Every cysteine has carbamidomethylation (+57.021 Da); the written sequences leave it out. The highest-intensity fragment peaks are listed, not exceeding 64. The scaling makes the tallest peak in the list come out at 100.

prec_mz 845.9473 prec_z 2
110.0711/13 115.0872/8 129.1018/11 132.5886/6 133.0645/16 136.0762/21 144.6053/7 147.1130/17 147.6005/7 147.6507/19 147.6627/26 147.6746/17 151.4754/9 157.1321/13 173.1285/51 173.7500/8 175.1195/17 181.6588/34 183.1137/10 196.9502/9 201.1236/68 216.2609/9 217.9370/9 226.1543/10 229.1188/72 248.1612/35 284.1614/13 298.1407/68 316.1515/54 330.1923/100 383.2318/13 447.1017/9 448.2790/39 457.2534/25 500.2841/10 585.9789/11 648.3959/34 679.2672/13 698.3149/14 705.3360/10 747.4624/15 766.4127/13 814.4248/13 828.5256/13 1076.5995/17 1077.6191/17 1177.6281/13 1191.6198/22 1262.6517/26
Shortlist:
1. VESIADGGSQVTVTVTK, very high, 99%
Calculated monoisotopic mass: 1689.8785 Da | Precursor error: +0.9 ppm | Measured neutral mass: 1689.880 Da | Residues whose order the peaks leave open: V1-E2, G7-Q10, T12-V13, T14-V15
Peak annotations:
147.1130  y1+
248.1612  y2+
448.2790  y4+
648.3959  y6+
747.4624  y7+
1076.5995  y11+
1191.6198  y12+
1262.6517  y13+
229.1188  b2+
316.1515  b3+
129.1018  y1-H2O+
298.1407  b3-H2O+
201.1236  a2+

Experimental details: The sample comes from Mycobacterium tuberculosis H37Rv. The digestion used trypsin. What were the spectra measured on? Orbitrap Eclipse.